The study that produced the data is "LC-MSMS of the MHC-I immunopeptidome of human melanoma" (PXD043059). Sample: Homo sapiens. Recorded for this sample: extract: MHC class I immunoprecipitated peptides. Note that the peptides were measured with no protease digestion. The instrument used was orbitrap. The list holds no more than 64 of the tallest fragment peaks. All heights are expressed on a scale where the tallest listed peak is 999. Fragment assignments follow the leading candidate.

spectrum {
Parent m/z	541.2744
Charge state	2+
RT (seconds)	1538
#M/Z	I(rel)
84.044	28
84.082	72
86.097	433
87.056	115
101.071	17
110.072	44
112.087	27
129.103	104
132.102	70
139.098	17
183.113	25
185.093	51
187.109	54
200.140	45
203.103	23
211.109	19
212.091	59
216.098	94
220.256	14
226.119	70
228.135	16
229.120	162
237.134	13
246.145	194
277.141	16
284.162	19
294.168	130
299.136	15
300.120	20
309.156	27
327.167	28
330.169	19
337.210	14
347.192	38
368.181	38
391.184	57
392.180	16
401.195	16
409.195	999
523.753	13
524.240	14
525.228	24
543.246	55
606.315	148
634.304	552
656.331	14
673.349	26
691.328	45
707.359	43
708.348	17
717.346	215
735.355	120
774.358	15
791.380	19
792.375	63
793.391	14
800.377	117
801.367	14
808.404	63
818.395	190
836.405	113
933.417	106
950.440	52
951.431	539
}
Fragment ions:
132.102 y1 +L
246.145 y2 +N
347.192 y3 +T
673.349 y6 +PQT
294.168 b2 +RH
409.195 b3 +D
634.304 b5 +PQ
735.355 b6 +T
368.181 b6^2+
836.405 b7 +T
950.440 b8 +N
228.135 y2-H2O
229.120 y2-NH3
330.169 y3-NH3
656.331 y6-NH3
277.141 b2-NH3
391.184 b3-H2O
717.346 b6-H2O
818.395 b7-H2O
933.417 b8-NH3
606.315 a5
707.359 a6
808.404 a7
185.093 int TT-H2O
203.103 int TT
216.098 int TN
226.119 int PQ
309.156 int PQT-H2O
327.167 int PQT
84.044 imm(Q-NH3)
86.097 imm(L/I)
87.056 imm(N)
101.071 imm(Q)
110.072 imm(H)
112.087 imm(R-NH3)
Putative peptide: RHDPQTTNL
Chance of being right: 0.99
Elemental formula: C44H72N16O16 | Calculated monoisotopic mass: 1080.5312 Da | Mass error: +2.8 ppm | Matched intensity: 75% | Backbone bonds with an ion: 6 of 8 | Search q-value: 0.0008 | From protein: CD81 antigen (CD81, P60033) | Precursor neutral mass: 1080.534 Da